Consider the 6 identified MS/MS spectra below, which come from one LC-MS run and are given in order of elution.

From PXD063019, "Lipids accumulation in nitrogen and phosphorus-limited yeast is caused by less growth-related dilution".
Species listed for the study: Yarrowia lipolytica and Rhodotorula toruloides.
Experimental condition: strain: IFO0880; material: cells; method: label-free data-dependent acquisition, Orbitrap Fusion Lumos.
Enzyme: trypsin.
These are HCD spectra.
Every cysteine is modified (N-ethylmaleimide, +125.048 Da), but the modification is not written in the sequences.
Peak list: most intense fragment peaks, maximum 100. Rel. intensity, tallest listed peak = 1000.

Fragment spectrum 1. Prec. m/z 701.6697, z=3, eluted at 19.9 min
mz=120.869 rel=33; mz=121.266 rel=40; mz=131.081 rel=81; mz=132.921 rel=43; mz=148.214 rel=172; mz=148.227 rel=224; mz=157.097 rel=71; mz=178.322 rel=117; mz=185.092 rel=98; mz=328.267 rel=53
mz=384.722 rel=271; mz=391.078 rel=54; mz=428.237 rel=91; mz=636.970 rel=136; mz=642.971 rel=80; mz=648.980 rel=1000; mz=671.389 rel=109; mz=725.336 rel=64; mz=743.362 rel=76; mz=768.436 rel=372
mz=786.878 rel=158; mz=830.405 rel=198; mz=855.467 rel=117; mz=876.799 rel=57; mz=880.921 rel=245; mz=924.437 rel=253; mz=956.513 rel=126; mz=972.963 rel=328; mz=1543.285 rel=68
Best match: SAPSTSSANADSATSPPSSRPK (high)
Modified residues: none | Mass error: -0.2 ppm
Explained peaks:
131.081 → a2
157.097 → internal PS-CO
185.092 → internal PS
384.722 → y7++
428.237 → y8++
648.980 → y20+++
671.389 → y6
743.362 → y15++
768.436 → y7
786.878 → y16++
830.405 → y17++
855.467 → y8
880.921 → y18++
924.437 → y19++
956.513 → y9
972.963 → y20++

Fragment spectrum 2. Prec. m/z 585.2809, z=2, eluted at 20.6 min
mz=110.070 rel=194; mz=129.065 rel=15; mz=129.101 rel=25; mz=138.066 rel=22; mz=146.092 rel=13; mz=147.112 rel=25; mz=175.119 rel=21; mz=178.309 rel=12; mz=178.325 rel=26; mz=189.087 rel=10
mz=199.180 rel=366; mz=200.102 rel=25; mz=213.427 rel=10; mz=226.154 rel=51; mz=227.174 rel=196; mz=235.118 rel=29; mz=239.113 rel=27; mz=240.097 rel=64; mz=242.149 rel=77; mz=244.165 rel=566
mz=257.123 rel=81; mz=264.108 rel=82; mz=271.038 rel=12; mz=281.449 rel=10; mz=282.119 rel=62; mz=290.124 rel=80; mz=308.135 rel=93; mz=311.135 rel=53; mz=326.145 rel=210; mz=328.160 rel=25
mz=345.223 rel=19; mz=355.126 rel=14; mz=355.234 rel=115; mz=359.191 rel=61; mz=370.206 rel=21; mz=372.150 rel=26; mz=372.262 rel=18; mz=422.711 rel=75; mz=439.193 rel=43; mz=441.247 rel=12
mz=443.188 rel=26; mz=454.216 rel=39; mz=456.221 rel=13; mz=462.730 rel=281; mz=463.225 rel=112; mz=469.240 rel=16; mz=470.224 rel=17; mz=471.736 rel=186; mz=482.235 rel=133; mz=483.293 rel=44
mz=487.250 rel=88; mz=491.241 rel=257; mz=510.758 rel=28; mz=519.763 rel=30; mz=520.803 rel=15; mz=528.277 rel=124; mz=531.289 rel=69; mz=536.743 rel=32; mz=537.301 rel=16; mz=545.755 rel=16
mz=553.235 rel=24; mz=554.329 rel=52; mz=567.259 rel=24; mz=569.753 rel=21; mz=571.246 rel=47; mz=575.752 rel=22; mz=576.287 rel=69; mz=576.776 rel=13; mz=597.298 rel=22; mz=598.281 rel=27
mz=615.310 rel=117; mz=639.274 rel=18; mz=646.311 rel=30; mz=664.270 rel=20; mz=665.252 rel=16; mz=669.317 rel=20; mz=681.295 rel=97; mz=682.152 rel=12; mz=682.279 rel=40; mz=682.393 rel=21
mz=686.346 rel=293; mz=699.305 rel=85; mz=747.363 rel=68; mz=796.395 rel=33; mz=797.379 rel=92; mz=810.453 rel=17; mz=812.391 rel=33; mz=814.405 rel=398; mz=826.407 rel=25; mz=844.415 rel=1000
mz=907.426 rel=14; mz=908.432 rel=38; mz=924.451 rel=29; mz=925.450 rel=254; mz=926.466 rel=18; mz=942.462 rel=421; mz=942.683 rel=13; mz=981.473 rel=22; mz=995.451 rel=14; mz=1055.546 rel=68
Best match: STHPTDGEVAR (very high)
Modified residues: none | Mass error: -0.0 ppm
Explained peaks:
110.070 → immonium H
175.119 → y1
189.087 → b2
308.135 → b3-H2O
311.135 → b6-H2O++
326.145 → b3
345.223 → y3
422.711 → y8++
482.235 → y9-H2O++
491.241 → y9++
531.289 → y5
639.274 → b6
646.311 → y6
747.363 → y7
826.407 → y8-H2O
844.415 → y8
981.473 → y9

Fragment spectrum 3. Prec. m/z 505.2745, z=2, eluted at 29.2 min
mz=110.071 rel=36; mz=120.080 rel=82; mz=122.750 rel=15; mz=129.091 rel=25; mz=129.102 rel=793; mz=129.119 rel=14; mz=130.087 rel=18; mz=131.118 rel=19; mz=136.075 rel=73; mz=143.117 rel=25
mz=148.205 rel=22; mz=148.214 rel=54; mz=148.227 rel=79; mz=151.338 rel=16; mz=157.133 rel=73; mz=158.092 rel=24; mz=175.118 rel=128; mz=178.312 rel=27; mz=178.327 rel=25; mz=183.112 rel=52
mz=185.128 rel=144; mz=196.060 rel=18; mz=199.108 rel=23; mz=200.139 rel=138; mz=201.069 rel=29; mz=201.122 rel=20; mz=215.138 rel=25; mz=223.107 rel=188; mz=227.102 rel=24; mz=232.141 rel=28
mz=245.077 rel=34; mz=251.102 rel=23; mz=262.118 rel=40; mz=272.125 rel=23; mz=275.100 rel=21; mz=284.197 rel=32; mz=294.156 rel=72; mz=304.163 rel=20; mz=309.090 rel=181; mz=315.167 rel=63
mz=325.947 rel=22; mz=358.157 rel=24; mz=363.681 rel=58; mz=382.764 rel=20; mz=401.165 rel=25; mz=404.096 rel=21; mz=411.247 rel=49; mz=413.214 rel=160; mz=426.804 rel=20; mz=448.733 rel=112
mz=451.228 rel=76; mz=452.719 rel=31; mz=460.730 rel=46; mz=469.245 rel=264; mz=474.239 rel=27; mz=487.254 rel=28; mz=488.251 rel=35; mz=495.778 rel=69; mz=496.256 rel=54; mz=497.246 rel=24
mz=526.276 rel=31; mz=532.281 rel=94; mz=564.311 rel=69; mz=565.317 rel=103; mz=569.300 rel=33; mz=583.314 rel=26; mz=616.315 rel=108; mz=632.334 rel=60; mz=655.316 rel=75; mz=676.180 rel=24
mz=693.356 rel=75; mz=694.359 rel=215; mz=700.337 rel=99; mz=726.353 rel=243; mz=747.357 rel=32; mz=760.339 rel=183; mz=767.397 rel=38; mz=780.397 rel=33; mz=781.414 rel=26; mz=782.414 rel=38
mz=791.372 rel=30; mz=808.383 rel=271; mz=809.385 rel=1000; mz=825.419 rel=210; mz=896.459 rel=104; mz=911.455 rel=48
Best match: IAVAEDHVR (very high)
Modified residues: none | Mass error: -0.8 ppm
Explained peaks:
110.071 → immonium H
157.133 → a2
158.092 → y1-NH3
175.118 → y1
185.128 → b2
284.197 → b3
363.681 → y6++
411.247 → y3
413.214 → y7++
448.733 → y8++
526.276 → y4
655.316 → y5
726.353 → y6
825.419 → y7
896.459 → y8

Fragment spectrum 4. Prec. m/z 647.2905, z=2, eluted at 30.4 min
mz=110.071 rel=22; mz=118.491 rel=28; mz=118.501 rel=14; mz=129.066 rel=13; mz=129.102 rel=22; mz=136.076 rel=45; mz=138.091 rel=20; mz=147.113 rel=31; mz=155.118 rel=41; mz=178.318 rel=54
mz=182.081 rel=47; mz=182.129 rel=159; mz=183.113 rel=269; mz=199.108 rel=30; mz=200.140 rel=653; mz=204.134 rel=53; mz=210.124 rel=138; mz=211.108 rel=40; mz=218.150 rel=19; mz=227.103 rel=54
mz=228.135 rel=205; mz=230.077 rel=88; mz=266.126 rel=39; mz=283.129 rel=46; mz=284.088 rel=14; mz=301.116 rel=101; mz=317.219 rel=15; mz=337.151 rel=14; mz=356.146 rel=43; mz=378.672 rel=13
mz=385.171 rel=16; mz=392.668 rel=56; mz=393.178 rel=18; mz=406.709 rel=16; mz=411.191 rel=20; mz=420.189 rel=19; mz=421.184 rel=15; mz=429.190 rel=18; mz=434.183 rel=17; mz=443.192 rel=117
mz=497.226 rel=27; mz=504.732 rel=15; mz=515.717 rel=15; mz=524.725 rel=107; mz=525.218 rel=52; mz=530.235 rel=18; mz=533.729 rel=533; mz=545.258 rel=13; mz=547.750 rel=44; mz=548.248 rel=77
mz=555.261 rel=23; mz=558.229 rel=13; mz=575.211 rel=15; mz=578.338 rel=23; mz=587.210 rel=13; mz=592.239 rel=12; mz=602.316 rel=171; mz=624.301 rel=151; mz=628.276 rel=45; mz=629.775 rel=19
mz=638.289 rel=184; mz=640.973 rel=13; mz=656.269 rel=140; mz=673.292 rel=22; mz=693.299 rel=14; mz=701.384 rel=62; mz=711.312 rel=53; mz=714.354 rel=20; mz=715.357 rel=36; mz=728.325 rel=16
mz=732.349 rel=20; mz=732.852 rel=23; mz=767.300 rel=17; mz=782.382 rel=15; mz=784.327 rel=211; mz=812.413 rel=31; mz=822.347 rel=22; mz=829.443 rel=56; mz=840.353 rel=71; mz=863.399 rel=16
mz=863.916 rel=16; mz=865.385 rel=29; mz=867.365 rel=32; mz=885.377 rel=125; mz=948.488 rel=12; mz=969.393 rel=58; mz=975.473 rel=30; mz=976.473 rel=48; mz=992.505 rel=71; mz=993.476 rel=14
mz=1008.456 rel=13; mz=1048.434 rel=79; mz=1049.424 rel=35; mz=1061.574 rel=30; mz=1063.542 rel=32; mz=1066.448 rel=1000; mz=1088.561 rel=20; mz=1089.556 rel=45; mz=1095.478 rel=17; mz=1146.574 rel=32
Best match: QVPEEYHQTY (very high)
Modified residues: none | Mass error: -0.7 ppm | Source protein: ATP10 protein-domain containing protein (FGENESH: predicted gene_3.266, A0A0K3C8B1)
Explained peaks:
110.071 → immonium H
136.076 → immonium Y
182.081 → y1
199.108 → internal PE-CO
200.140 → a2
210.124 → b2-H2O
211.108 → b2-NH3
227.103 → internal PE
228.135 → b2
266.126 → internal HQ
283.129 → y2
356.146 → internal PEE
393.178 → y3-H2O
411.191 → y3
429.190 → internal YHQ
497.226 → b8-H2O++
524.725 → y8-H2O++
525.218 → y8-NH3++
530.235 → y4-H2O
533.729 → y8++
547.750 → b9-H2O++
548.248 → y4
558.229 → internal EYHQ
638.289 → parent-H2O++
656.269 → internal PEEYH
693.299 → y5-H2O
711.312 → y5
728.325 → b6-H2O
784.327 → internal PEEYHQ
822.347 → y6-H2O
840.353 → y6
865.385 → b7-H2O
969.393 → y7
1048.434 → y8-H2O
1049.424 → y8-NH3
1066.448 → y8
1095.478 → b9-NH3

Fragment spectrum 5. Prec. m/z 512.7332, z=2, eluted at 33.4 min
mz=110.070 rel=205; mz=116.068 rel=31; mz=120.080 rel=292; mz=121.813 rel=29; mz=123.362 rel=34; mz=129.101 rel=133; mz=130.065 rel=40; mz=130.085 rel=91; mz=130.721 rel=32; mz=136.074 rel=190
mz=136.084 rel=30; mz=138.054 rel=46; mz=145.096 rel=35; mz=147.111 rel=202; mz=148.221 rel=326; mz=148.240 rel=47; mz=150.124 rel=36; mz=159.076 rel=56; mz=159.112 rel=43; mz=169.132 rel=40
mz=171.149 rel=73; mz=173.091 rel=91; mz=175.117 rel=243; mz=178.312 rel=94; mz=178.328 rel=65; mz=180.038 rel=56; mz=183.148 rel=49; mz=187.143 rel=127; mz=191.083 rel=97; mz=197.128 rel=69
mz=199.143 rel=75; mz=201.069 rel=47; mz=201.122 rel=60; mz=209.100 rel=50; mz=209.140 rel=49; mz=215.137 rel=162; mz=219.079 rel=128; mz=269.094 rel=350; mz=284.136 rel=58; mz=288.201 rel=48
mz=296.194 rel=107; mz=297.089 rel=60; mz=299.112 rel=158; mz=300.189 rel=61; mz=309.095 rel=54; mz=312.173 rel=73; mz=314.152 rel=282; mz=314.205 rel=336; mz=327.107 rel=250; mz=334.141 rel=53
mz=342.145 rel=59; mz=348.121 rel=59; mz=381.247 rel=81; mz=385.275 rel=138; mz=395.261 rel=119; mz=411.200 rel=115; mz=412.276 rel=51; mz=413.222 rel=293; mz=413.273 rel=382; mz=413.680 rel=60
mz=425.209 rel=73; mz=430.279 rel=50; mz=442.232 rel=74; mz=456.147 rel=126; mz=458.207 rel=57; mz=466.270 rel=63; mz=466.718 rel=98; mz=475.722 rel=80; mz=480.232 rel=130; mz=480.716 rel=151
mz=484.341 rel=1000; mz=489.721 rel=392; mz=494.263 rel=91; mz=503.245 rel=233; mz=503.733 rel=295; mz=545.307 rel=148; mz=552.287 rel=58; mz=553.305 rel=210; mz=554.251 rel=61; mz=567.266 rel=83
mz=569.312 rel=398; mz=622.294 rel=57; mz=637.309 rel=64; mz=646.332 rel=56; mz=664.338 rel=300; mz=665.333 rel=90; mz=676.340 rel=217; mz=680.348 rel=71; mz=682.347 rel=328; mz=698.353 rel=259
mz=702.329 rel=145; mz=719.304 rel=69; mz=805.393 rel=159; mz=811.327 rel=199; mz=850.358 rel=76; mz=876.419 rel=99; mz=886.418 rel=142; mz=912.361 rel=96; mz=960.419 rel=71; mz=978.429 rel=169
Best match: M[Oxidation]AEMDAALR as its M+1 isotope (high)
Modified residues: oxidation on M1
Explained peaks:
175.117 → y1
191.083 → a2
201.069 → b2-H2O
219.079 → b2
288.201 → y2
348.121 → b3
430.279 → y4
480.232 → parent-CH4SO++
545.307 → y5
676.340 → y6
805.393 → y7
876.419 → y8

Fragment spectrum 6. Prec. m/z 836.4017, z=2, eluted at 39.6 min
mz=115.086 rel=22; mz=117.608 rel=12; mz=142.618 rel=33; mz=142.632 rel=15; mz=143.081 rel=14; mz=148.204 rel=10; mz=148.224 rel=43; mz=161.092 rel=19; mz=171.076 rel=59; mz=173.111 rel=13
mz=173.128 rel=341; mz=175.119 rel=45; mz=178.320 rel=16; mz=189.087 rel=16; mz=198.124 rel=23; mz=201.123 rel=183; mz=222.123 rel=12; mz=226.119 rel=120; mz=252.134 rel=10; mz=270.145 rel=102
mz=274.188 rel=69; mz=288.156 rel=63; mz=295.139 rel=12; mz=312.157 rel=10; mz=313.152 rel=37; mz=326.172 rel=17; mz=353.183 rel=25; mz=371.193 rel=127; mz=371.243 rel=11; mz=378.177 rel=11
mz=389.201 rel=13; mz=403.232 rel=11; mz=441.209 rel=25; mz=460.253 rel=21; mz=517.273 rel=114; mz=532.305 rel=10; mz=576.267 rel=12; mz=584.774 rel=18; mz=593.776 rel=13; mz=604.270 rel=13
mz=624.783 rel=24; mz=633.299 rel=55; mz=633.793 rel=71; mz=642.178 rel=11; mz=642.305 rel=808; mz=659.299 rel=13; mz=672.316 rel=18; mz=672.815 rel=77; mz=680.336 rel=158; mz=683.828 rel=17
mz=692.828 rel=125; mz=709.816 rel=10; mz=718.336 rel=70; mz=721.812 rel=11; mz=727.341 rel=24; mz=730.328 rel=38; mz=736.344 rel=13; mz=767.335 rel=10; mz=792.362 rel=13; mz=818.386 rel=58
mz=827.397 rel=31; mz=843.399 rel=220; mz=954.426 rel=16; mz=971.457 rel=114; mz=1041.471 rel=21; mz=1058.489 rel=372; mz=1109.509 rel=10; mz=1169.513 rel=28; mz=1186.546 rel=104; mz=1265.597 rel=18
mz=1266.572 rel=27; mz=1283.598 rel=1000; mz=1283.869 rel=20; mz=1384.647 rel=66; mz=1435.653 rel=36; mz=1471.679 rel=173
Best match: SISTPQSQYYGGEVR (very high)
Modified residues: none | Mass error: -0.7 ppm
Explained peaks:
161.092 → internal ST-CO
171.076 → internal ST-H2O
173.128 → a2
175.119 → y1
189.087 → internal ST
198.124 → internal PQ-CO
201.123 → b2
226.119 → internal PQ
270.145 → b3-H2O
274.188 → y2
288.156 → b3
295.139 → internal PQS-H2O
313.152 → internal PQS
371.193 → b4-H2O
389.201 → b4
403.232 → y3
441.209 → internal PQSQ
460.253 → y4
517.273 → y5
584.774 → y10-H2O++
593.776 → y10++
604.270 → internal PQSQY
633.299 → y11-H2O++
633.793 → y11-NH3++
642.305 → y11++
680.336 → y6
683.828 → y12-H2O++
692.828 → y12++
727.341 → y13-H2O++
736.344 → y13++
767.335 → internal PQSQYY
827.397 → parent-H2O++
843.399 → y7
954.426 → y8-NH3
971.457 → y8
1041.471 → y9-NH3
1058.489 → y9
1169.513 → y10-NH3
1186.546 → y10
1265.597 → y11-H2O
1266.572 → y11-NH3
1283.598 → y11
1384.647 → y12
1471.679 → y13